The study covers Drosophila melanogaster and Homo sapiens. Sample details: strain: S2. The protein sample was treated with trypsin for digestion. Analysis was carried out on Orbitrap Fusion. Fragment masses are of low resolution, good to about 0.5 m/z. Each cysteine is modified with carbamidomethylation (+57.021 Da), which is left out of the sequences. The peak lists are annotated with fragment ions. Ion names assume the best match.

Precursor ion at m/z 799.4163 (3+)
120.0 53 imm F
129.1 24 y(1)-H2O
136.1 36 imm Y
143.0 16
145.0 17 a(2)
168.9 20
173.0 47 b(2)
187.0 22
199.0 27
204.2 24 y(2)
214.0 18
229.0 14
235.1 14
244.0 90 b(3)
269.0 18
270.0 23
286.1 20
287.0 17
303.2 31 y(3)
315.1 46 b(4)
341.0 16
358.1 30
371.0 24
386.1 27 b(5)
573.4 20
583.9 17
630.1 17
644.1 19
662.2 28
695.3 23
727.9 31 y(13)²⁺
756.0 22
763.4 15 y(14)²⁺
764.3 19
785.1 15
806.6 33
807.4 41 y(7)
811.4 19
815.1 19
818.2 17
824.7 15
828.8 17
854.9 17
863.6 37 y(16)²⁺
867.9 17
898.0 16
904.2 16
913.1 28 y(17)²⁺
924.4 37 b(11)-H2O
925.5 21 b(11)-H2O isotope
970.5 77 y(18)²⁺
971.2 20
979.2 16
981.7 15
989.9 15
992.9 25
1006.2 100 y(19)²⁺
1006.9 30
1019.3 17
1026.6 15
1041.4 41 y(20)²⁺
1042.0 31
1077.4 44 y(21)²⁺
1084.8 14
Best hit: N[+0.9840]GAAAADVLSAFAEATKLEYVVGK [near certain]
Chemical formula: C107H170N26O36
Monoisotopic mass: 2395.2271 Da
Mass error: -0.0 ppm
Intensity explained: 51%
Backbone bonds with an ion: 12 of 23
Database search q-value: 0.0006